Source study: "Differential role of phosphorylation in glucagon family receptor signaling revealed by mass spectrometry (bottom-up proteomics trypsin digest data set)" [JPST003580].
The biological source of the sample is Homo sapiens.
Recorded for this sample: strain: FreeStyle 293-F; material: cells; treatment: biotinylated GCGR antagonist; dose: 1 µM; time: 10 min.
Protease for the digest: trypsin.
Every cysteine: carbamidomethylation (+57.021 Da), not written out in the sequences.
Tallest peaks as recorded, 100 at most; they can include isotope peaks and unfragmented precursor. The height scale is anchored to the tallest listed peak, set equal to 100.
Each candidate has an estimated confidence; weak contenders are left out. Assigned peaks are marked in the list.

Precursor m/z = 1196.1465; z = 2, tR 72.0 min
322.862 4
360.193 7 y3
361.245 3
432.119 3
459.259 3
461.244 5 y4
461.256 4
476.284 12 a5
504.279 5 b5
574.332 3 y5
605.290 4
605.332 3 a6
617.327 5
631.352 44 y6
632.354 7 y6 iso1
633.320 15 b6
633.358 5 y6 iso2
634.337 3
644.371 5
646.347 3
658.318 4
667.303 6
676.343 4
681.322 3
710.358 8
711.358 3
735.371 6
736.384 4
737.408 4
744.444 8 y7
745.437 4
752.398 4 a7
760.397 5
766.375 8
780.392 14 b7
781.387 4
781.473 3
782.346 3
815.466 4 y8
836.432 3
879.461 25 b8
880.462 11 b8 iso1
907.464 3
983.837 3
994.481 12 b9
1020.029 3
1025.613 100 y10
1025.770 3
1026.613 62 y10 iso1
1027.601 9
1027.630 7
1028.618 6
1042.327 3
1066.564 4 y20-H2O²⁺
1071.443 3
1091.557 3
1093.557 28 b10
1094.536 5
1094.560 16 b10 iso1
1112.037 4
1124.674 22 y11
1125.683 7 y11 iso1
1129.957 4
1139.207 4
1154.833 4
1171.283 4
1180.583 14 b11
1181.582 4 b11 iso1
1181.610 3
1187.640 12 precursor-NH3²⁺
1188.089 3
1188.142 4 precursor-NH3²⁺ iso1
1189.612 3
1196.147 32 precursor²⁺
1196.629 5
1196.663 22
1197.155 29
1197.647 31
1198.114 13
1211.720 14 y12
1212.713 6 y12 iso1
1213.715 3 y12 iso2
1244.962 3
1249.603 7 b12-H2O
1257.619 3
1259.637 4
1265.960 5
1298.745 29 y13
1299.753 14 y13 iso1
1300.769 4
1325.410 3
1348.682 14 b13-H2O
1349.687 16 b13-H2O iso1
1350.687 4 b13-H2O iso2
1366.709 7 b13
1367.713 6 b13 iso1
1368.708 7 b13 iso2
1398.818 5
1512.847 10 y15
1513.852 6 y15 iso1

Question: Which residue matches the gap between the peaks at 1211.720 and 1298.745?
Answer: Here the gap is 87.025, a match for serine (S) with its residue mass of 87.032.

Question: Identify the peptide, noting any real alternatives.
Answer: GIAYVEFVDVSSVPLAIGLTGQR
Estimated probability: 99%